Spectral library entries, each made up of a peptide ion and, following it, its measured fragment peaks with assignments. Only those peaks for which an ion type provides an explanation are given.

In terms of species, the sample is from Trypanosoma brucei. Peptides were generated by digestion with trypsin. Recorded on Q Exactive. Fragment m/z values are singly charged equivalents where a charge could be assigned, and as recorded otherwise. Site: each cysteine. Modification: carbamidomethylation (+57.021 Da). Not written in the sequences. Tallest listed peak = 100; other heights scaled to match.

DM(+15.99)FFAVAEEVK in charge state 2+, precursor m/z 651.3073
BEGIN PEAKS
120.081=25.2 imm F
129.102=9.9 y1-H2O+
130.087=8.5 y1-NH3+
143.118=4.1 int. AV-CO
147.113=14.3 y1+
171.113=6.1 int. AV
199.071=15.6 b2-CH4SO+
201.087=7.5 int. AE
219.113=2.6 int. FA
246.181=14.4 y2+
259.092=2.7 int. EE
263.070=100.0 b2+
267.149=3.5 int. FF-CO
295.111=2.6 int. M(+15.99)F
295.144=5.1 int. FF
318.181=3.0 int. FAV
330.129=10.6 int. AEE
346.141=8.5 b3-CH4SO+
357.215=7.4 y3-H2O+
366.183=6.7 int. FFA
375.224=7.2 y3+
382.142=3.2 a3+
392.126=3.8 b3-H2O+
410.138=29.7 b3+
429.199=8.7 int. VAEE
504.267=10.5 y4+
575.306=34.4 y5+
674.373=26.4 y6+
745.407=53.3 y7+
892.479=47.5 y8+
1039.545=50.4 y9+
END PEAKS
P(correct): 99%